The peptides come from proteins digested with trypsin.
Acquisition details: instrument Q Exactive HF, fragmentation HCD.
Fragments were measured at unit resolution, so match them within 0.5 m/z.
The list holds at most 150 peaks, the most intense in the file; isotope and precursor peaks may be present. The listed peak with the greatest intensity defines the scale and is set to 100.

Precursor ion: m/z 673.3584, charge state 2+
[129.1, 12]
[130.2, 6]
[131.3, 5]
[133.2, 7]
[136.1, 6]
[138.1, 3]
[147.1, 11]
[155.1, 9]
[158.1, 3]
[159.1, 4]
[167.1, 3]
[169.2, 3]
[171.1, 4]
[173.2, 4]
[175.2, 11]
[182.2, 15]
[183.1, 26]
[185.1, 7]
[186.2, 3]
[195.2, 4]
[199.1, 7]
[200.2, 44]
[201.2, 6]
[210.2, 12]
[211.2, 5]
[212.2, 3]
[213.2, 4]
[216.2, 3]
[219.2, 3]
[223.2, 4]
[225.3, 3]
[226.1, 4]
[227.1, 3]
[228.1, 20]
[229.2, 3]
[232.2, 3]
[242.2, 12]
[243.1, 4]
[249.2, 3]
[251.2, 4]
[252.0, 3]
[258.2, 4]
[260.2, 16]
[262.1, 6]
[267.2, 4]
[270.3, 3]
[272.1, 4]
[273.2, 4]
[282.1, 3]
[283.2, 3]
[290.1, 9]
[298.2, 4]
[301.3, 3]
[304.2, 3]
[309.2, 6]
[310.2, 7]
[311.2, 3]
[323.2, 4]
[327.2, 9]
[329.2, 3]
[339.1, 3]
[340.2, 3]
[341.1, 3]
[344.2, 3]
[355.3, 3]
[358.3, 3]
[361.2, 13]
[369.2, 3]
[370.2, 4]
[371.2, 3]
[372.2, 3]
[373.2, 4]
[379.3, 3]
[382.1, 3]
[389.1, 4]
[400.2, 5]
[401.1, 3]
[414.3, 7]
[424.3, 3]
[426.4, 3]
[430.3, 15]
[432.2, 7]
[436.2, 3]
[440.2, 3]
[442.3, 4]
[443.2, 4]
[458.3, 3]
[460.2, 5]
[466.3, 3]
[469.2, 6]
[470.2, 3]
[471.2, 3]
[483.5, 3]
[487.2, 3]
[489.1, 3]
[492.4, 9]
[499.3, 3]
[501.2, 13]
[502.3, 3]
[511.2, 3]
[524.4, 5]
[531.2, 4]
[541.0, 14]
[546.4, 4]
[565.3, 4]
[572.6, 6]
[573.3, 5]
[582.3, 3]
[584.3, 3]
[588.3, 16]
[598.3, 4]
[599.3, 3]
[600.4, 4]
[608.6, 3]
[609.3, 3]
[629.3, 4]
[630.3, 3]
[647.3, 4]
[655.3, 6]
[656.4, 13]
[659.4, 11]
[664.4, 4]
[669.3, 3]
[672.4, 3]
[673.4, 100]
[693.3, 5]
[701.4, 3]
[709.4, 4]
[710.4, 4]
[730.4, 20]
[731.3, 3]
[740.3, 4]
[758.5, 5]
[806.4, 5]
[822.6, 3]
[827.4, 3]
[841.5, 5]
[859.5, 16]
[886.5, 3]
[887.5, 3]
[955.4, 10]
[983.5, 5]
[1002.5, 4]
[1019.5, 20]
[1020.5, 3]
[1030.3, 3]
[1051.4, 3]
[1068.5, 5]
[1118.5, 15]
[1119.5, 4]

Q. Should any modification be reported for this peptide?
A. Yes. To be listed: carbamidomethylation on C4.

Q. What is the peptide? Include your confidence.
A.
  QVVC[+57.0215]EAASAGLLK (prob. 0.99)

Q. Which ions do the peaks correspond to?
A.
129.1 y1-H2O
147.1 y1
200.2 a2
210.2 b2-H2O
228.1 b2
242.2 y2-H2O
260.2 y2
309.2 b3-H2O
310.2 b3-NH3
327.2 b3
355.3 y3-H2O
373.2 y3
430.3 y4
469.2 b4-H2O
487.2 b4
501.2 y5
502.3 y5 isotope
588.3 y6
598.3 b5-H2O
609.3 y12 2+
659.4 y7
664.4 p-H2O 2+
669.3 b6-H2O
730.4 y8
731.3 y8 isotope
740.3 b7-H2O
827.4 b8-H2O
841.5 y9-H2O
859.5 y9
955.4 b10-H2O
1019.5 y10
1020.5 y10 isotope
1068.5 b11-H2O
1118.5 y11
1119.5 y11 isotope

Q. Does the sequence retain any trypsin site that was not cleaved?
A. There are none.